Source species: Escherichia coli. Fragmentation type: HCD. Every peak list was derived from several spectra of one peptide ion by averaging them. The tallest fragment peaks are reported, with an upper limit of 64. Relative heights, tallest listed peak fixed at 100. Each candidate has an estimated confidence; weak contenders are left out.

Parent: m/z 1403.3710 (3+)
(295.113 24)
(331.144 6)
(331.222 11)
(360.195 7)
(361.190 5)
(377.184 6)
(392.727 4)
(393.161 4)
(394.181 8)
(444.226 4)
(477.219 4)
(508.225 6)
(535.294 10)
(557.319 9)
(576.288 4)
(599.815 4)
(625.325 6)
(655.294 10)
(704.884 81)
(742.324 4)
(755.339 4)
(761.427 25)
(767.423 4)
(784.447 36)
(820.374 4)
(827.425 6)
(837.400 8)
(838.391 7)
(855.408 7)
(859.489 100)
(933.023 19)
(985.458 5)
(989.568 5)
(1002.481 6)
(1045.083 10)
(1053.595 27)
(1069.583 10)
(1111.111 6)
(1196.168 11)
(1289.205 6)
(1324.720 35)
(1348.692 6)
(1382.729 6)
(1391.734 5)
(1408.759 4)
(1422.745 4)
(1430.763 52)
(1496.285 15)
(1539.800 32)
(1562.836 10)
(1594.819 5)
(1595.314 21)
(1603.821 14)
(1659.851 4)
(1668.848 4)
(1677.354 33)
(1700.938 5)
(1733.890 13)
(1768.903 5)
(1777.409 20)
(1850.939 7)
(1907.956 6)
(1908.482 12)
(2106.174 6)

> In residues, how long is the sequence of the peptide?
36 amino acid residues.

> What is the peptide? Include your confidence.
MYVNFSLFQSMPDAWGIDQLFPVLPLEGLDQVPERR
Match confidence: almost certain

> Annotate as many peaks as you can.
b2: 295.11
y2: 331.22
int VNF: 361.19
int YVN: 377.18
y6++: 392.73
b3: 394.18
b4: 508.23
y9++: 535.29
y4: 557.32
y10++: 599.82
int PLEGLD: 625.33
b5: 655.29
y12++: 704.88
b6: 742.32
y13++: 761.43
y6-NH3: 767.42
y6: 784.45
a7: 827.43
b7-H2O: 837.40
b7-NH3: 838.39
b7: 855.41
y15++: 859.49
y16++: 933.02
b8-NH3: 985.46
y17++: 989.57
b8: 1002.48
y18-NH3++: 1045.08
y18++: 1053.60
y9: 1069.58
y19++: 1111.11
y21++: 1196.17
y22++: 1289.21
y23++: 1324.72
y12-NH3: 1391.73
y12: 1408.76
y25++: 1430.76
y26++: 1496.29
y27++: 1539.80
y28-H2O++: 1594.82
y28-NH3++: 1595.31
y28++: 1603.82
y29-NH3++: 1668.85
y29++: 1677.35
y15-NH3: 1700.94
y30++: 1733.89
y31-NH3++: 1768.90
y31++: 1777.41
y32++: 1850.94
y18: 2106.17

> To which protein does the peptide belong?
Biosynthetic arginine decarboxylase (speA, P21170), residues 485 to 520.